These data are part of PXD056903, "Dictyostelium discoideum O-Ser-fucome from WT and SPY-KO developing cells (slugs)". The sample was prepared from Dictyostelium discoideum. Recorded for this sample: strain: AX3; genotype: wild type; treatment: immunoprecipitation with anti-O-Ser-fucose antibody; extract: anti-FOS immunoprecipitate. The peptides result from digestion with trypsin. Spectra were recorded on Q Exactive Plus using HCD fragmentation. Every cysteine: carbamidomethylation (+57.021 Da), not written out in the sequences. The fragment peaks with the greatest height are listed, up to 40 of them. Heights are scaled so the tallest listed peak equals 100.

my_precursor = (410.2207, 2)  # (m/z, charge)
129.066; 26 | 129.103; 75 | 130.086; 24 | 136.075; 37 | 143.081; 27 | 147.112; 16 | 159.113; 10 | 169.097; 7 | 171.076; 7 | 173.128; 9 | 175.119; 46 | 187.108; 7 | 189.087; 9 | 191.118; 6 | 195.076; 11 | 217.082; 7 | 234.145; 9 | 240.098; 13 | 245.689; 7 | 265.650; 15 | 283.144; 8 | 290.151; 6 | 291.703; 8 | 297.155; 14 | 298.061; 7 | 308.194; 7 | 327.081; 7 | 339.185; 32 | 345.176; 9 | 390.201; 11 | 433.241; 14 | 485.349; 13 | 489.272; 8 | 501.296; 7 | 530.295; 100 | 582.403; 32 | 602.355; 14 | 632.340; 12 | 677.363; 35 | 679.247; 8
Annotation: 530.295 -> y5, 129.103 -> y1-H2O, 677.363 -> y6, 339.185 -> y6²⁺, 143.081 -> b2, 130.086 -> y1-NH3, 147.112 -> y1, 265.650 -> y5²⁺, 433.241 -> y4, 297.155 -> int PAQ, 234.145 -> y2, 345.176 -> y3-NH3, 290.151 -> b3
Suggested sequence: AAFPAQSK
Certainty: 98%
Modifications: none; Calculated monoisotopic mass: 818.4287 Da; Share of listed intensity explained: 52%; Cleavages seen: 5 of 7; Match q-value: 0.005; Source protein: Large ribosomal subunit protein eL28 (rpl28, Q9GS21); Location: 68-75; Organism: Dictyostelium discoideum; Measured neutral mass: 818.427 Da